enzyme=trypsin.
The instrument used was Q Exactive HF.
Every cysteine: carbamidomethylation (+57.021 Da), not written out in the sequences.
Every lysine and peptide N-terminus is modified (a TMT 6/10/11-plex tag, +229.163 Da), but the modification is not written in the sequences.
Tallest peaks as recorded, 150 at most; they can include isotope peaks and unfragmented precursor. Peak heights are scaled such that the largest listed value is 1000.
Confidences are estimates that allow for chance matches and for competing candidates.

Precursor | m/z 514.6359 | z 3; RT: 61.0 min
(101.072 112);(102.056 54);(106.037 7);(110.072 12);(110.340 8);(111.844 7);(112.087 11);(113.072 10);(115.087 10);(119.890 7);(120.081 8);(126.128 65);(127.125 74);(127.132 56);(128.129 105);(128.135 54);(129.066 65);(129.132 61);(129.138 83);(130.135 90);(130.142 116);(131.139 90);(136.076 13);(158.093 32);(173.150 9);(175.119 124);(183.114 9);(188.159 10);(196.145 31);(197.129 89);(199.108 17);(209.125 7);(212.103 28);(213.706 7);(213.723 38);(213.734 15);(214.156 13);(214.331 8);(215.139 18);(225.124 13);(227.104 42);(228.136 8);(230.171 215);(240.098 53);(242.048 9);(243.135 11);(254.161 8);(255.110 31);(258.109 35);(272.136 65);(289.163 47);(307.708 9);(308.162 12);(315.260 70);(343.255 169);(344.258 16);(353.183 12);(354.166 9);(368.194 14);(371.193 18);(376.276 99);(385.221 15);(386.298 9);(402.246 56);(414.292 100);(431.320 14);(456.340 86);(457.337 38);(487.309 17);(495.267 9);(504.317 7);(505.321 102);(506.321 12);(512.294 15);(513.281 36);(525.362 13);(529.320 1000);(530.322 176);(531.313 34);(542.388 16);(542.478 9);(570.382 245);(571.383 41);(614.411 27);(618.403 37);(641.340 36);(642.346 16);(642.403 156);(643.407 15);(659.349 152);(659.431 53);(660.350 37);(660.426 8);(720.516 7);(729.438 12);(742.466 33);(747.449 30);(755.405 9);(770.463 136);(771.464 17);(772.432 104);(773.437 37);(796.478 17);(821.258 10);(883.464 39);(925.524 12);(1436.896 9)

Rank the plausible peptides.
1. LADIQIEQLNR	99%

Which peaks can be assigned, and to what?
b3 529.320, tag ion 230.171, b3 isotope 530.322, b1 343.255, b4 642.403, y5 659.349, b5 770.463, y1 175.119, reporter ion 130.142, Q immonium 101.072, reporter ion 128.129, y6 772.432, b2 414.292, reporter ion 130.135, reporter ion 131.139, reporter ion 129.138, reporter ion 127.125, a1 315.260, reporter ion 126.128, y2-NH3 272.136, reporter ion 129.132, y3 402.246, reporter ion 127.132, E immonium 102.056, reporter ion 128.135, int. EQ-H2O 240.098, y2 289.163, y7-NH3 883.464, y6 isotope 773.437, y5 isotope 660.350, y5-H2O 641.340, int. EQ 258.109, a5 742.466, y1-NH3 158.093, a4 614.411, int. QIE 371.193, int. IE-CO 215.139, b5 isotope 771.464, y5-H2O isotope 642.346, b1 isotope 344.258, b4 isotope 643.407, y4-H2O 512.294, y3-NH3 385.221, int. IE-H2O 225.124, int. QIE-H2O 353.183, int. IE 243.135, R-NH3 immonium 112.087, a2 386.298, y6-NH3 755.405, int. LN 228.136

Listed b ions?
b1, b2, b3, b4 and b5.

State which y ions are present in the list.
y1, y2, y3, y5 and y6.

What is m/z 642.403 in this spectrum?
The annotation at m/z 642.403 is b4, which stands for the first 4 residues (LADI), charge 1+.